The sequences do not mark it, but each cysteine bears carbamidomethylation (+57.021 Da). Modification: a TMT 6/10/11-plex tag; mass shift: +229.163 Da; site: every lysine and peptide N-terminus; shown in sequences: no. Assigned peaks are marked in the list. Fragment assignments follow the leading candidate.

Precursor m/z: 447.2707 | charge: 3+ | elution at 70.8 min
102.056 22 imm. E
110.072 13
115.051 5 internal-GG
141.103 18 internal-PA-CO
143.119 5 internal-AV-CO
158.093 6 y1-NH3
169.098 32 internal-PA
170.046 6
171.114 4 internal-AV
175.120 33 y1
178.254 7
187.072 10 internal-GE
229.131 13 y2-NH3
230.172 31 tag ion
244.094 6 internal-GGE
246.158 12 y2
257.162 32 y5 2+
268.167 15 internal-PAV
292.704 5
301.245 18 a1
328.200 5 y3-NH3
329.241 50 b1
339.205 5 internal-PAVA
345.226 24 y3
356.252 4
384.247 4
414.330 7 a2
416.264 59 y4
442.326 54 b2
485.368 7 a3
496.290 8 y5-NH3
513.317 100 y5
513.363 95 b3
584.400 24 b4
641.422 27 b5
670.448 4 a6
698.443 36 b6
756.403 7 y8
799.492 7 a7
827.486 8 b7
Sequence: VIAAGGEPAVAR
How sure: 99%
Modifications: only the fixed ones | Chemical formula: C56[13C]4H103N16[15N]O17 | Precursor mass error: +6.0 ppm | Matched intensity: 95% | Bond coverage: 11 of 11 | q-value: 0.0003 | Protein's organism: Desulfitobacterium hafniense | Order not fixed by the main ion series: none

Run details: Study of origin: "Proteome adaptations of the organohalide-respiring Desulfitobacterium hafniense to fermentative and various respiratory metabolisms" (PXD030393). Source organism: Desulfitobacterium hafniense DCB-2. Experimental condition: strain: DCB-2; material: cells; extract: OFF-Gel peptide fraction; fraction: 08. Digested with trypsin. Instrument: Orbitrap Fusion Lumos; fragmentation: HCD.